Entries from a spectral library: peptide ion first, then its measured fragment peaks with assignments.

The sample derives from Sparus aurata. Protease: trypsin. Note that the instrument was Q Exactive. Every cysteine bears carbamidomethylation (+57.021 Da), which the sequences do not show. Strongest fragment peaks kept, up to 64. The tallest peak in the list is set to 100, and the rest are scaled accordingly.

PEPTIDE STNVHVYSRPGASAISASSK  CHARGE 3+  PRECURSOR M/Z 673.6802
144.406 11
145.187 9
147.113 47 y1
154.391 10
161.092 16 y3 2+
171.076 9 b2-H2O
173.092 9
175.119 17
178.526 9
186.124 15
189.087 25 b2
196.553 13
209.139 15 internal VH-CO
216.135 18 y2-H2O
217.082 14
221.348 9
234.145 58 y2
237.135 39 internal VH
272.646 11
273.610 9
285.119 24 b3-H2O
303.130 49 b3
321.177 30 y3
351.177 13 internal NVH
353.182 10
374.203 13 y4-H2O
402.199 24 b4
479.247 16 y5
515.960 13
539.258 29 b5
540.617 13
610.329 12 a6
638.326 27 b6
643.329 13
675.342 11
691.356 44 y14 2+
714.354 14 b14 2+
740.891 93 y15 2+
750.392 12 y8
809.419 59 y16 2+
809.921 100 y16 2+ iso1
814.912 16
840.923 14 b17-H2O 2+
858.953 15 y17 2+
904.478 17
915.980 17 y18 2+
975.513 28 y11
1027.489 12 b9-NH3
1350.562 12
1357.653 11
1381.713 15 y14
1414.226 11
1416.553 11
How sure: 0.99